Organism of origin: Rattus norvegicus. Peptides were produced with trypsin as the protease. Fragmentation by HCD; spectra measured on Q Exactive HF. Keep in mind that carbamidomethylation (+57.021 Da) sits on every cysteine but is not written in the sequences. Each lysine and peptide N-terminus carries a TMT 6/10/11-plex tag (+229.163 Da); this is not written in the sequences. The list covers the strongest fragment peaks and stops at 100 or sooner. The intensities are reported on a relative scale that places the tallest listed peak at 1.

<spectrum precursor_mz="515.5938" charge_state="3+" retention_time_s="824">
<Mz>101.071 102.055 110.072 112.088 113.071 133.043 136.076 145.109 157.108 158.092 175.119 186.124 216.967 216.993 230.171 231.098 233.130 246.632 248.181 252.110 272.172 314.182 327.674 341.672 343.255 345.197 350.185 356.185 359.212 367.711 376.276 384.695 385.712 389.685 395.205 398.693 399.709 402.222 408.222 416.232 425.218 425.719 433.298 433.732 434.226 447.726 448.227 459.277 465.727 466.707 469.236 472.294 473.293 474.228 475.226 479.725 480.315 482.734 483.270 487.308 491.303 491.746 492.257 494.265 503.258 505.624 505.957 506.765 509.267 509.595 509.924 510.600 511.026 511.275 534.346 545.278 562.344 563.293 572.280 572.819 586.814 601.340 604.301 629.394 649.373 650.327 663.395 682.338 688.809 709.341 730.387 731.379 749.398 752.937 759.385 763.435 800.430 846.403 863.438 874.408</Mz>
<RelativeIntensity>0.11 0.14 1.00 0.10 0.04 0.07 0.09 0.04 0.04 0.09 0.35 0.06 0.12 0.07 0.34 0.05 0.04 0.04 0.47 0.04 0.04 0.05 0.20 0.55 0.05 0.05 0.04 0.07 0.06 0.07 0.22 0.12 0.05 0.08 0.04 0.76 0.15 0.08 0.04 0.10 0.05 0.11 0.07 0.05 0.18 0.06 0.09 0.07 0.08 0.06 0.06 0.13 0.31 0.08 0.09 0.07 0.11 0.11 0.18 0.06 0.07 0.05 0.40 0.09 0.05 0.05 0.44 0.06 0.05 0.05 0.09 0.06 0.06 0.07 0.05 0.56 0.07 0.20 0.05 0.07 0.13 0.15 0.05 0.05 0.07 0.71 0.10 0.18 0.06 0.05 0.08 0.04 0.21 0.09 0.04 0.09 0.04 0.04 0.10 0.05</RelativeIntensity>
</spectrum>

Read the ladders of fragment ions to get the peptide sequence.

The uncharged mass of the precursor at m/z 515.5938 (3+) is 1543.760 Da.

Starting from water plus a proton (19.018), the y series reads from the C-terminus:
y1 175.119: +156.101 = R
y3 395.205: +220.086 = possibly G + Y
y4 492.257: +97.052 = P
y5 563.293: +71.036 = A
y6 650.327: +87.034 = S
y7 749.398: +99.071 = V
y8 863.438: +114.040 = N
End of the y ladder to MH+: 681.33 = a gap of unknown composition

b ions: N-terminus first, starting mass one proton (1.007):
b1 359.212: +358.205 = E with the terminal +229.16
b? 545.278: +186.066 = possibly W, or A + D, or E + G
b? 682.338: +137.060 = H

What the steps support is E[186.066 Da]HNVSAP[220.086 Da]R; they leave the rest open.

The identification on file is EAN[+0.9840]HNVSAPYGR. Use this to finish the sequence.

- AN[+0.9840]: calculated 186.064, observed 186.066
- YG: calculated 220.085, observed 220.086
The peptide's calculated mass is 1543.758 Da.

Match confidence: firm
Assignments:
m/z 102.055: Imm-E
m/z 110.072: Imm-H
m/z 112.088: Imm-R-NH3
m/z 136.076: Imm-Y
m/z 157.108: y1-H2O
m/z 158.092: y1-NH3
m/z 175.119: y1
m/z 230.171: tag ion
m/z 246.632: y4^2+
m/z 252.110: int HN
m/z 341.672: b4^2+
m/z 359.212: b1
m/z 389.685: b5-H2O^2+
m/z 395.205: y3
m/z 398.693: b5^2+
m/z 448.227: b6^2+
m/z 475.226: y4-NH3
m/z 482.734: b7-H2O^2+
m/z 491.746: b7^2+
m/z 492.257: y4
m/z 509.595: precursor-H2O^3+
m/z 509.924: precursor-NH3^3+
m/z 545.278: b3
m/z 563.293: y5
m/z 650.327: y6
m/z 682.338: b4
m/z 731.379: y7-H2O
m/z 749.398: y7
m/z 846.403: y8-NH3
m/z 863.438: y8